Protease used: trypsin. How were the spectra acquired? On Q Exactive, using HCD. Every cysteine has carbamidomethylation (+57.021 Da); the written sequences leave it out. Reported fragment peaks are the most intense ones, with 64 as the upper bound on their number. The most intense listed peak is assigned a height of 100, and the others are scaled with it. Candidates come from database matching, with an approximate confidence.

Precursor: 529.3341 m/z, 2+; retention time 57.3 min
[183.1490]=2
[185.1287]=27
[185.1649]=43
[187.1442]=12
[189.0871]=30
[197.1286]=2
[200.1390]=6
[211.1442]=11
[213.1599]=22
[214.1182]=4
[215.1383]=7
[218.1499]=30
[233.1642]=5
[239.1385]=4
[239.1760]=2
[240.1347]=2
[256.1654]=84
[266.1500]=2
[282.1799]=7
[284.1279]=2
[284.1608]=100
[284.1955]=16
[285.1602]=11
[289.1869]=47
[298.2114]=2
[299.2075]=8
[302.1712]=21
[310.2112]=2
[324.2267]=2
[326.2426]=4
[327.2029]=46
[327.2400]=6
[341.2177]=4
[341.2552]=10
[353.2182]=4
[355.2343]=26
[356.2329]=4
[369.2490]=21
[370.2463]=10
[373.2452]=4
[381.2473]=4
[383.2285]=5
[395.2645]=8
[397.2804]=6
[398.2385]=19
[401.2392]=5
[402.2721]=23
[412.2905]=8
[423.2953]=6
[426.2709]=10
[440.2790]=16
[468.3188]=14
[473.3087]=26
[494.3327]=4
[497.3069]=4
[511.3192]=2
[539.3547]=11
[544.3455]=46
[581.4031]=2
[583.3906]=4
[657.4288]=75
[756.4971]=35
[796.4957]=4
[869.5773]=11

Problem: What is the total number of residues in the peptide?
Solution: Number of residues: 11.

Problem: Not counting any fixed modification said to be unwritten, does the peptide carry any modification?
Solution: No, none to report.

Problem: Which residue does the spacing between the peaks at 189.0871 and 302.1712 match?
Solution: Delta = 113.0841; match: leucine or isoleucine (L/I) (residue mass 113.0841).

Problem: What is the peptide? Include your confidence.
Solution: STLVLAALAAK (0.99)

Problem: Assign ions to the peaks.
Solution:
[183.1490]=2 [none]
[185.1287]=27 [int. LA]
[185.1649]=43 [int. LV-28]
[187.1442]=12 [int. TL-28]
[189.0871]=30 [b2]
[197.1286]=2 [int. TL-18]
[200.1390]=6 [y2-18]
[211.1442]=11 [none]
[213.1599]=22 [int. LV]
[214.1182]=4 [none]
[215.1383]=7 [int. TL]
[218.1499]=30 [y2]
[233.1642]=5 [none]
[239.1385]=4 [none]
[239.1760]=2 [none]
[240.1347]=2 [none]
[256.1654]=84 [int. LAA]
[266.1500]=2 [none]
[282.1799]=7 [none]
[284.1279]=2 [none]
[284.1608]=100 [b3-18]
[284.1955]=16 [int. VLA]
[285.1602]=11 [none]
[289.1869]=47 [y3]
[298.2114]=2 [none]
[299.2075]=8 [none]
[302.1712]=21 [b3]
[310.2112]=2 [none]
[324.2267]=2 [none]
[326.2426]=4 [int. LVL]
[327.2029]=46 [int. AALA]
[327.2400]=6 [none]
[341.2177]=4 [none]
[341.2552]=10 [none]
[353.2182]=4 [none]
[355.2343]=26 [int. VLAA]
[356.2329]=4 [none]
[369.2490]=21 [int. LAAL]
[370.2463]=10 [none]
[373.2452]=4 [a4]
[381.2473]=4 [none]
[383.2285]=5 [b4-18]
[395.2645]=8 [none]
[397.2804]=6 [int. LVLA]
[398.2385]=19 [none]
[401.2392]=5 [b4]
[402.2721]=23 [y4]
[412.2905]=8 [none]
[423.2953]=6 [none]
[426.2709]=10 [none]
[440.2790]=16 [none]
[468.3188]=14 [none]
[473.3087]=26 [y5]
[494.3327]=4 [none]
[497.3069]=4 [none]
[511.3192]=2 [none]
[539.3547]=11 [none]
[544.3455]=46 [y6]
[581.4031]=2 [none]
[583.3906]=4 [none]
[657.4288]=75 [y7]
[756.4971]=35 [y8]
[796.4957]=4 [none]
[869.5773]=11 [y9]

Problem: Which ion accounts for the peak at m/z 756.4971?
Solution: The ion observed at m/z 756.4971 is y8. It represents the last 8 residues (VLAALAAK), charge 1+.

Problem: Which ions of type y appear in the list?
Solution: y2, y3, y4, y5, y6, y7, y8 and y9.

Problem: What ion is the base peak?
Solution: The peak at m/z 284.1608 is the ion b3-18, which here means the first 3 residues (STL), charge 1+ after loss of water.